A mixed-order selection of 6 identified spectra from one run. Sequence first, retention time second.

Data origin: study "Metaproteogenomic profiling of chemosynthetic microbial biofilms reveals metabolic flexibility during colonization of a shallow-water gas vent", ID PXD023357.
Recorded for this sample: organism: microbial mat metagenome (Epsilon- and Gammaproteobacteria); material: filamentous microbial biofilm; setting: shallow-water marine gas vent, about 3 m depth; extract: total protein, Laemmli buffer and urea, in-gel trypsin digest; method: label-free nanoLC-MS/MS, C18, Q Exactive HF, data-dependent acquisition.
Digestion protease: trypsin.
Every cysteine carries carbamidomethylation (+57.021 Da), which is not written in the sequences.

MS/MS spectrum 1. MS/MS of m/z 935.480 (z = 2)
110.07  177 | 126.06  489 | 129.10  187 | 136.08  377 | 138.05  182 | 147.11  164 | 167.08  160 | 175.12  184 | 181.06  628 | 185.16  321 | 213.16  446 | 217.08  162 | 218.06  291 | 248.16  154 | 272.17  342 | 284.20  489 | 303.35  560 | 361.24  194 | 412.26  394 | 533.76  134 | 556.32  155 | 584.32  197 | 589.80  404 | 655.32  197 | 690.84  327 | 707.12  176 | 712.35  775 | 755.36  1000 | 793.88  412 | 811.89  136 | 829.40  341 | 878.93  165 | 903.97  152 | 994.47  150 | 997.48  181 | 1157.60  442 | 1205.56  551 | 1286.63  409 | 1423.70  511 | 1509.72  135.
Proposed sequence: IVAYHESGHALMAELTK
How sure: 0.99
Fragment ions:
110.07  177 = immonium H | 126.06  489 = ? | 129.10  187 = y1-H2O | 136.08  377 = immonium Y | 138.05  182 = ? | 147.11  164 = y1 | 167.08  160 = ? | 175.12  184 = ? | 181.06  628 = ? | 185.16  321 = a2 | 213.16  446 = b2 | 217.08  162 = ES internal | 218.06  291 = ? | 248.16  154 = y2 | 272.17  342 = ? | 284.20  489 = b3 | 303.35  560 = ? | 361.24  194 = y3 | 412.26  394 = ? | 533.76  134 = ? | 556.32  155 = a5 | 584.32  197 = b5 | 589.80  404 = b11++ | 655.32  197 = b12++ | 690.84  327 = b13++ | 707.12  176 = ? | 712.35  775 = y13++ | 755.36  1000 = b14++ | 793.88  412 = y14++ | 811.89  136 = b15++ | 829.40  341 = y15++ | 878.93  165 = y16++ | 903.97  152 = ? | 994.47  150 = b9 | 997.48  181 = ? | 1157.60  442 = y11 | 1205.56  551 = ? | 1286.63  409 = y12 | 1423.70  511 = y13 | 1509.72  135 = b14.
Recorded at 93.5 min

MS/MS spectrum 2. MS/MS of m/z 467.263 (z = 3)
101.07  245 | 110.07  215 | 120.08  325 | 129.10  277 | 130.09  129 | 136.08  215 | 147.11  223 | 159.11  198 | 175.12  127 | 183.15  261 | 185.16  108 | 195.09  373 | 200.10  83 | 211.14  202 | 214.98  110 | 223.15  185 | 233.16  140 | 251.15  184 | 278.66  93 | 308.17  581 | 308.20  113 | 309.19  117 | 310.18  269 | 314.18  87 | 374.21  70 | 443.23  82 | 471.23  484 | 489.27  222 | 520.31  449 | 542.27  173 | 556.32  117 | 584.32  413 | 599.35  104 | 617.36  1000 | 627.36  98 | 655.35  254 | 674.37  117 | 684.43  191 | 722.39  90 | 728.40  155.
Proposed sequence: GHIYIAQPPLYK
How sure: 0.99
Fragment ions:
101.07  245 = immonium Q | 110.07  215 = immonium H | 120.08  325 = ? | 129.10  277 = y1-H2O | 130.09  129 = y1-NH3 | 136.08  215 = immonium Y | 147.11  223 = y1 | 159.11  198 = ? | 175.12  127 = ? | 183.15  261 = PL-CO internal | 185.16  108 = ? | 195.09  373 = b2 | 200.10  83 = AQ internal | 211.14  202 = PL internal | 214.98  110 = ? | 223.15  185 = HI-CO internal | 233.16  140 = ? | 251.15  184 = HI internal | 278.66  93 = ? | 308.17  581 = b3 | 308.20  113 = PPL internal | 309.19  117 = y5++ | 310.18  269 = y2 | 314.18  87 = ? | 374.21  70 = PLY internal | 443.23  82 = ? | 471.23  484 = b4 | 489.27  222 = ? | 520.31  449 = y4 | 542.27  173 = ? | 556.32  117 = a5 | 584.32  413 = b5 | 599.35  104 = ? | 617.36  1000 = y5 | 627.36  98 = a6 | 655.35  254 = b6 | 674.37  117 = ? | 684.43  191 = ? | 722.39  90 = ? | 728.40  155 = y6-NH3.
Recorded at 91.1 min

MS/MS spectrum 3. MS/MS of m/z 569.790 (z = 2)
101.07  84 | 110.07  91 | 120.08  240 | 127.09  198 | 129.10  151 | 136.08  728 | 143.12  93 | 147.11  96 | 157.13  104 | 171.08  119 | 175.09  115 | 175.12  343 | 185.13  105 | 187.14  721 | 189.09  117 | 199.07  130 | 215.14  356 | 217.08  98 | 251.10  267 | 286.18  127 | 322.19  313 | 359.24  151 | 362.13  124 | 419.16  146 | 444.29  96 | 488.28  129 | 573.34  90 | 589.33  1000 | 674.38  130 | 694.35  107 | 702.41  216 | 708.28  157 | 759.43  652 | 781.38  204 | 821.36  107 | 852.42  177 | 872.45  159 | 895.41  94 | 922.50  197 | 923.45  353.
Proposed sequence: ESYGITEALR
How sure: 0.99
Fragment ions:
101.07  84 = ? | 110.07  91 = ? | 120.08  240 = ? | 127.09  198 = ? | 129.10  151 = ? | 136.08  728 = immonium Y | 143.12  93 = ? | 147.11  96 = ? | 157.13  104 = AL-CO internal | 171.08  119 = ? | 175.09  115 = ? | 175.12  343 = y1 | 185.13  105 = AL internal | 187.14  721 = IT-CO internal | 189.09  117 = a2 | 199.07  130 = b2-H2O | 215.14  356 = IT internal | 217.08  98 = b2 | 251.10  267 = SY internal | 286.18  127 = ? | 322.19  313 = ? | 359.24  151 = y3 | 362.13  124 = b3-H2O | 419.16  146 = b4-H2O | 444.29  96 = ? | 488.28  129 = y4 | 573.34  90 = ? | 589.33  1000 = y5 | 674.38  130 = ? | 694.35  107 = ? | 702.41  216 = y6 | 708.28  157 = ? | 759.43  652 = y7 | 781.38  204 = ? | 821.36  107 = ? | 852.42  177 = ? | 872.45  159 = ? | 895.41  94 = ? | 922.50  197 = y8 | 923.45  353 = ?.
Recorded at 87.1 min

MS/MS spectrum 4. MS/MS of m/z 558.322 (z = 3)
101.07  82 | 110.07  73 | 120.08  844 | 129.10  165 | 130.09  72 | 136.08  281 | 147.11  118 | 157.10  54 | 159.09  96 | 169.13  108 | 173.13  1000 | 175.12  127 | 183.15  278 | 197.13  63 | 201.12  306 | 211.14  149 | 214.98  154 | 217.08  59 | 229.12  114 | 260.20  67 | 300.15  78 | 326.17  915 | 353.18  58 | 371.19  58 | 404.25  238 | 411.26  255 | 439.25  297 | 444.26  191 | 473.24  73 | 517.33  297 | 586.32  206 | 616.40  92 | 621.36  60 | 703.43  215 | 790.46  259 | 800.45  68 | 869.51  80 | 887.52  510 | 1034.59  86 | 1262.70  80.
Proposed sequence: TVPLDIFPSSVIGSLK
How sure: 0.99
Fragment ions:
101.07  82 = ? | 110.07  73 = ? | 120.08  844 = immonium F | 129.10  165 = y1-H2O | 130.09  72 = y1-NH3 | 136.08  281 = ? | 147.11  118 = y1 | 157.10  54 = ? | 159.09  96 = ? | 169.13  108 = VP-CO internal | 173.13  1000 = a2 | 175.12  127 = ? | 183.15  278 = PL-CO internal | 197.13  63 = VP internal | 201.12  306 = b2 | 211.14  149 = PL internal | 214.98  154 = ? | 217.08  59 = ? | 229.12  114 = LD internal | 260.20  67 = y2 | 300.15  78 = ? | 326.17  915 = PLD internal | 353.18  58 = ? | 371.19  58 = PSSV internal | 404.25  238 = y4 | 411.26  255 = b4 | 439.25  297 = PLDI internal | 444.26  191 = y9++ | 473.24  73 = DIFP internal | 517.33  297 = y5 | 586.32  206 = PLDIF internal | 616.40  92 = y6 | 621.36  60 = b6-H2O | 703.43  215 = y7 | 790.46  259 = y8 | 800.45  68 = ? | 869.51  80 = y9-H2O | 887.52  510 = y9 | 1034.59  86 = y10 | 1262.70  80 = y12.
Recorded at 152.3 min

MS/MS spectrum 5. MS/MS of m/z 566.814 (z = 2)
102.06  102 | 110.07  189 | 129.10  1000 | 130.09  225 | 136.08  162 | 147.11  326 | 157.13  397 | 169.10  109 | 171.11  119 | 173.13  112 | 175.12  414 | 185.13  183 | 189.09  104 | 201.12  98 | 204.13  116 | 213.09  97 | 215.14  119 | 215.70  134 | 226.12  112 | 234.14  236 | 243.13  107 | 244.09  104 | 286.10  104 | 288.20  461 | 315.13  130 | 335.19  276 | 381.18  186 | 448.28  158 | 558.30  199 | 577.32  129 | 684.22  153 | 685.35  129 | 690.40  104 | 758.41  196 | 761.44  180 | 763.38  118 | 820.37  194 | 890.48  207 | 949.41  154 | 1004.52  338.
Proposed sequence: KNEALEITSK
How sure: 0.99
Fragment ions:
102.06  102 = immonium E | 110.07  189 = ? | 129.10  1000 = y1-H2O | 130.09  225 = y1-NH3 | 136.08  162 = ? | 147.11  326 = y1 | 157.13  397 = ? | 169.10  109 = ? | 171.11  119 = ? | 173.13  112 = ? | 175.12  414 = ? | 185.13  183 = ? | 189.09  104 = ? | 201.12  98 = ? | 204.13  116 = ? | 213.09  97 = ? | 215.14  119 = ? | 215.70  134 = ? | 226.12  112 = b2-NH3 | 234.14  236 = y2 | 243.13  107 = ? | 244.09  104 = ? | 286.10  104 = ? | 288.20  461 = ? | 315.13  130 = NEA internal | 335.19  276 = y3 | 381.18  186 = ? | 448.28  158 = y4 | 558.30  199 = parent-NH3++ | 577.32  129 = y5 | 684.22  153 = ? | 685.35  129 = b6 | 690.40  104 = y6 | 758.41  196 = ? | 761.44  180 = y7 | 763.38  118 = ? | 820.37  194 = ? | 890.48  207 = y8 | 949.41  154 = ? | 1004.52  338 = y9.
Recorded at 45.8 min

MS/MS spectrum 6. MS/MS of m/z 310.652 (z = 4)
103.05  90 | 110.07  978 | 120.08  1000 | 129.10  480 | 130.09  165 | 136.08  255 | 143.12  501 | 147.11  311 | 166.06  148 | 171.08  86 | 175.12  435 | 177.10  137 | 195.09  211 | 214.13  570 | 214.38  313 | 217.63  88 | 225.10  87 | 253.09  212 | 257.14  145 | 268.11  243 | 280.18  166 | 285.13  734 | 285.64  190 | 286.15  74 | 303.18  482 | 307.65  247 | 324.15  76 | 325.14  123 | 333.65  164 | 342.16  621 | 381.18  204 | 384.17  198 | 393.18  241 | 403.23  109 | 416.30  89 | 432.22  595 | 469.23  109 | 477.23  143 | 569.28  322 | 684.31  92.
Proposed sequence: FHGLTDHEQR
How sure: 0.99
Fragment ions:
103.05  90 = ? | 110.07  978 = immonium H | 120.08  1000 = immonium F | 129.10  480 = ? | 130.09  165 = ? | 136.08  255 = ? | 143.12  501 = ? | 147.11  311 = ? | 166.06  148 = ? | 171.08  86 = ? | 175.12  435 = y1 | 177.10  137 = ? | 195.09  211 = HG internal | 214.13  570 = ? | 214.38  313 = ? | 217.63  88 = ? | 225.10  87 = DH-CO internal | 253.09  212 = DH internal | 257.14  145 = a2 | 268.11  243 = ? | 280.18  166 = ? | 285.13  734 = b2 | 285.64  190 = ? | 286.15  74 = y2-NH3 | 303.18  482 = y2 | 307.65  247 = ? | 324.15  76 = b3-H2O | 325.14  123 = ? | 333.65  164 = y5-H2O++ | 342.16  621 = b3 | 381.18  204 = ? | 384.17  198 = y6-H2O++ | 393.18  241 = y6++ | 403.23  109 = ? | 416.30  89 = ? | 432.22  595 = y3 | 469.23  109 = y8-H2O++ | 477.23  143 = ? | 569.28  322 = y4 | 684.31  92 = y5.
Recorded at 37.4 min